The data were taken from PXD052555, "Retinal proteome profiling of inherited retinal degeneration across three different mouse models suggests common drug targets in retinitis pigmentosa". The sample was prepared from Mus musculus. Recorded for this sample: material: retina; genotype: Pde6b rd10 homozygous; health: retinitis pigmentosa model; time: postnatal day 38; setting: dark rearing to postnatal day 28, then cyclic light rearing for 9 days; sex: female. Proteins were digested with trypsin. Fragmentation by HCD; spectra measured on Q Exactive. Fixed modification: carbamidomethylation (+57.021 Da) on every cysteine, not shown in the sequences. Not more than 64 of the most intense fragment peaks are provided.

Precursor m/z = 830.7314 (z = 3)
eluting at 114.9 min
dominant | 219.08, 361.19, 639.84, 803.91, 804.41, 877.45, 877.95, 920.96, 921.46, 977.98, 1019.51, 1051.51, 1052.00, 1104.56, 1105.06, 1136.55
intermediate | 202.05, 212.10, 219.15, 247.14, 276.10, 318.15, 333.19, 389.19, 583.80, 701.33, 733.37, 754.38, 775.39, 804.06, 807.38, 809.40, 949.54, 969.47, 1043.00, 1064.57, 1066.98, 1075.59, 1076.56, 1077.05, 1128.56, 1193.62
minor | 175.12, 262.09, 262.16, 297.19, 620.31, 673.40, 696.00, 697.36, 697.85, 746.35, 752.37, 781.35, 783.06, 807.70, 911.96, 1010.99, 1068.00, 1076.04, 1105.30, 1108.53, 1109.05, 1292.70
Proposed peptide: AM(+15.99)GIM(+15.99)NSFVNDIFERIASEASR (0.99)
Formula: C105H168N30O36S2; Theoretical neutral mass: 2489.1679 Da; Precursor mass error: +1.8 ppm; Intensity explained: 72%; Bond coverage: 15 of 21; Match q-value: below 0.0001
Labelled peaks: 175.12 (y1 +R), 262.16 (y2 +S), 333.19 (y3 +A), 620.31 (y6 +ASE), 733.37 (y7 +I), 639.84 (y11(2+)), 697.36 (y12(2+) +D), 754.38 (y13(2+) +N), 803.91 (y14(2+) +V), 877.45 (y15(2+) +F), 920.96 (y16(2+) +S), 977.98 (y17(2+) +N), 1051.51 (y18(2+) +M(+15.99)), 1136.55 (y20(2+) +GI), 219.08 (b2 +AM(+15.99)), 276.10 (b3 +G), 389.19 (b4 +I), 911.96 (y16-H2O(2+)), 969.47 (y17-NH3(2+)), 1019.51 (y18-CH4SO(2+)), 1043.00 (y18-NH3(2+)), 1104.56 (y20-CH4SO(2+)), 212.10 (b3-CH4SO), 361.19 (a4), 809.40 (precursor-CH4SO(3+)), 318.15 (internal M(+15.99)GI), 697.85 (y12(2+) M+1), 877.95 (y15(2+) M+1), 921.46 (y16(2+) M+1), 1052.00 (y18(2+) M+1), 1105.06 (y20-CH4SO(2+) M+1)